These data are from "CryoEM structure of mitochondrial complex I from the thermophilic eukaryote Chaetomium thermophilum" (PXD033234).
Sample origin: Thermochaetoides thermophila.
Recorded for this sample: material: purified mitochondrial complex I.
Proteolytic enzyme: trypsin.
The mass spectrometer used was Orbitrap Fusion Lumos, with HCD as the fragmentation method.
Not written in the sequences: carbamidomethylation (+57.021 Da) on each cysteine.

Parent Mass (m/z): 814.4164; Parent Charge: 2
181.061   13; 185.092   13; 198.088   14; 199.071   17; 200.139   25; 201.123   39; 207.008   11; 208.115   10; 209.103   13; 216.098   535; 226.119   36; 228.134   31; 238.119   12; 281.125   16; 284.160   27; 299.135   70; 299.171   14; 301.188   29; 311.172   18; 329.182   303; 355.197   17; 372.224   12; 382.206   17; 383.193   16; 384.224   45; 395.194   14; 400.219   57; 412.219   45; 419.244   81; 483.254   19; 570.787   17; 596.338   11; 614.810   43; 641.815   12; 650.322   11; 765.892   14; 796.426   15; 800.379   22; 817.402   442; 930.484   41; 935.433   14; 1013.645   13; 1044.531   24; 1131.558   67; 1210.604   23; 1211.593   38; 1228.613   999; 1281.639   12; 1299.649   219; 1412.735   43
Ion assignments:
419.244	y3 +MIR
817.402	y6 +PWD
930.484	y7 +I
1044.531	y8 +N
1131.558	y9 +S
1228.613	y10 +P
614.810	y10 2+
1299.649	y11 +A
1412.735	y12 +I
216.098	b2 +TN
329.182	b3 +I
400.219	b4 +A
800.379	y6-NH3
1210.604	y10-H2O
1211.593	y10-NH3
1281.639	y11-H2O
641.815	y11-NH3 2+
198.088	b2-H2O
199.071	b2-NH3
311.172	b3-H2O
382.206	b4-H2O
383.193	b4-NH3
301.188	a3
372.224	a4
185.092	internal-PS
200.139	internal-NI-CO
228.134	internal-NI
281.125	internal-PSN-H2O
299.135	internal-PSN
299.171	internal-NIA
412.219	internal-PSNI
Best candidate: TNIAPSNIPWDMIR (confidence 0.99)
Modifications: none | Elemental formula: C72H114N20O21S | Monoisotopic mass: 1626.8188 Da | Bonds covered: 8 of 13 | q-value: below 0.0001 | Protein's organism: Chaetomium thermophilum | Observed mass: 1626.818 Da